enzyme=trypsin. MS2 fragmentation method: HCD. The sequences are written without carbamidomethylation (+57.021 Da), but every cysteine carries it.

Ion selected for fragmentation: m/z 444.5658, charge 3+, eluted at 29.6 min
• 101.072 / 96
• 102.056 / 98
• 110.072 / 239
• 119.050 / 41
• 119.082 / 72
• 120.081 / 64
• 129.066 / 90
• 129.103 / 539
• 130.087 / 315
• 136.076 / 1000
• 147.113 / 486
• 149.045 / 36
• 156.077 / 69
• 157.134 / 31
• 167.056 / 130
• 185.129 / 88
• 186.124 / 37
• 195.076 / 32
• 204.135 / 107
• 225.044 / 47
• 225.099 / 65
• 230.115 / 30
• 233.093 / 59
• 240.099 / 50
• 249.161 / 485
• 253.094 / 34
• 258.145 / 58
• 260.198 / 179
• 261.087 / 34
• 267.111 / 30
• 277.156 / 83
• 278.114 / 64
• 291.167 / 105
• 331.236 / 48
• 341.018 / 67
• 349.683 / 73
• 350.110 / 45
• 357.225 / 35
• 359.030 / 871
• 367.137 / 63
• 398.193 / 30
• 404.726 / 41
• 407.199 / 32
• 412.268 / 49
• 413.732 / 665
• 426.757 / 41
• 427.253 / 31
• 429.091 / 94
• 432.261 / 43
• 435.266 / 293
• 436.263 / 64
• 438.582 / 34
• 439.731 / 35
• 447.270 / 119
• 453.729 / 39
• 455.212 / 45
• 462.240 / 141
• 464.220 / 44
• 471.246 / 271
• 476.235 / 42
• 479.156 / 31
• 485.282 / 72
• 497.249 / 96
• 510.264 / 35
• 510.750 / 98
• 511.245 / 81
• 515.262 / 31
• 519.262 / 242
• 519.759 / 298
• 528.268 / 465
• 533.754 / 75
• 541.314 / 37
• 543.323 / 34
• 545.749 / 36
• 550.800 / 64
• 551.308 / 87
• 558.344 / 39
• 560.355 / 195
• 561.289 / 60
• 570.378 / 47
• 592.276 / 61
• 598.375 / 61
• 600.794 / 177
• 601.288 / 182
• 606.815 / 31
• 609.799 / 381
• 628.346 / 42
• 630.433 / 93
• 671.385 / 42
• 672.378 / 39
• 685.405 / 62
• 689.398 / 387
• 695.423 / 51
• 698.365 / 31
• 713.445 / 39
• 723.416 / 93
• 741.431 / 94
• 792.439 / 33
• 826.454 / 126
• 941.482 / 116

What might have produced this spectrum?
LYNN[Deamidated]HEIRSGK
Probability correct: 0.99

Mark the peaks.
y1: 147.113
y2: 204.135
y3: 291.167
y4: 447.270
y5: 560.355
y6: 689.398
y7: 826.454
y7^2: 413.732
y8: 941.482
y8^2: 471.246
y9^2: 528.268
y10^2: 609.799
b2: 277.156
y1-18: 129.103
y1-17: 130.087
y2-18: 186.124
y5-17: 543.323
y6-18: 671.385
y7-18^2: 404.726
y8-18^2: 462.240
y9-18^2: 519.262
y9-17^2: 519.759
y10-18^2: 600.794
y10-17^2: 601.288
a2: 249.161
int. N[Deamidated]H-28: 225.099
int. N[Deamidated]H: 253.094
int. HE: 267.111
int. YN: 278.114
int. IRS: 357.225
int. NN[Deamidated]H: 367.137
E immonium: 102.056
H immonium: 110.072
Y immonium: 136.076

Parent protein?
Heterogeneous nuclear ribonucleoprotein Q (SYNCRIP, O60506), residues 222 to 232.

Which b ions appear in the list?
b2.